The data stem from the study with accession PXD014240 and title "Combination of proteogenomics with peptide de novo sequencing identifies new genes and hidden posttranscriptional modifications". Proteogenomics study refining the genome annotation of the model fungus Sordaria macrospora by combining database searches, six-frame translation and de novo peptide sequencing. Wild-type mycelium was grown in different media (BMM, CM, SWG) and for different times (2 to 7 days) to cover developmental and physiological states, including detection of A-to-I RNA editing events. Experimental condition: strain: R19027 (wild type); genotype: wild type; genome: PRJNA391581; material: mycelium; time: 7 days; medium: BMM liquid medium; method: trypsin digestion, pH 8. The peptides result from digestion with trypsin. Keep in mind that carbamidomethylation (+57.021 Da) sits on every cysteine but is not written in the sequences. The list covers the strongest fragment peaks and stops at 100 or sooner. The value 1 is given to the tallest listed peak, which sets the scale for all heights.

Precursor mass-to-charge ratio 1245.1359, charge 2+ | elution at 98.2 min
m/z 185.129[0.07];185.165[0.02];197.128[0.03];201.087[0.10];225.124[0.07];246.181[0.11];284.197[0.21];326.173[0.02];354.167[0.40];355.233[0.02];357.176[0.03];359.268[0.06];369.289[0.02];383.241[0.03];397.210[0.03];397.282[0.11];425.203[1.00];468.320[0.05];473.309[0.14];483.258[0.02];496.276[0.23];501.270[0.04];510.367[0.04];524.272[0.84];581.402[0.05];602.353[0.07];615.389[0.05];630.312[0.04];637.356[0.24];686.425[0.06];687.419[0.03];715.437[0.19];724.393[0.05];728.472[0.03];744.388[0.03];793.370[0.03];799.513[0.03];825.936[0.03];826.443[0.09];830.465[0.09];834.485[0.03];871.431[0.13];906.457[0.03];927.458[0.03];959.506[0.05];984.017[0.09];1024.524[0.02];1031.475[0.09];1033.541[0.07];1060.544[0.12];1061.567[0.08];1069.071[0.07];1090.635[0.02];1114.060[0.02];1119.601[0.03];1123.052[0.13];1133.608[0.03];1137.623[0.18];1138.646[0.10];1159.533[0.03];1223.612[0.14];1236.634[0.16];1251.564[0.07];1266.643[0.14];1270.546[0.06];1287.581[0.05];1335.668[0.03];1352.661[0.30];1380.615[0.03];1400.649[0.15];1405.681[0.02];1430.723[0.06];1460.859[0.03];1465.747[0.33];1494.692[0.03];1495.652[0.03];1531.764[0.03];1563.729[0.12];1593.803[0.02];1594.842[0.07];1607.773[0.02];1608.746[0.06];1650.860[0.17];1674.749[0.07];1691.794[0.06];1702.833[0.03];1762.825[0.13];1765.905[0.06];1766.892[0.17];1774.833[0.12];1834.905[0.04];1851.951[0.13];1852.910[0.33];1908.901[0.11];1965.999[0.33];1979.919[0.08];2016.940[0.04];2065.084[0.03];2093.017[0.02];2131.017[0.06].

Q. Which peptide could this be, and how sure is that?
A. {"(-17.03)-QLEAVLSDGKIEYTEDLENLVK": 0.99}

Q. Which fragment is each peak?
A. 197.128 is a2+, 201.087 is int(EA), 225.124 is b2+, 246.181 is y2+, 284.197 is int(AVL), 326.173 is a3+, 354.167 is b3+, 357.176 is int(LEN), 359.268 is y3+, 397.210 is a4+, 425.203 is b4+, 473.309 is y4+, 496.276 is a5+, 524.272 is b5+, 602.353 is y5+, 637.356 is b6+, 715.437 is y6+, 724.393 is b7+, 825.936 is y14++, 830.465 is y7+, 959.506 is y8+, 1024.524 is b10+, 1060.544 is y9+, 1119.601 is b11-H2O+, 1137.623 is b11+, 1223.612 is y10+, 1236.634 is p-NH3++, 1266.643 is b12+, 1352.661 is y11+, 1465.747 is y12+, 1650.860 is y14+, 1765.905 is y15+, 1774.833 is b16+, 1834.905 is y16-H2O+, 1852.910 is y16+, 1965.999 is y17+, 2016.940 is b18+, 2065.084 is y18+, 2131.017 is b19+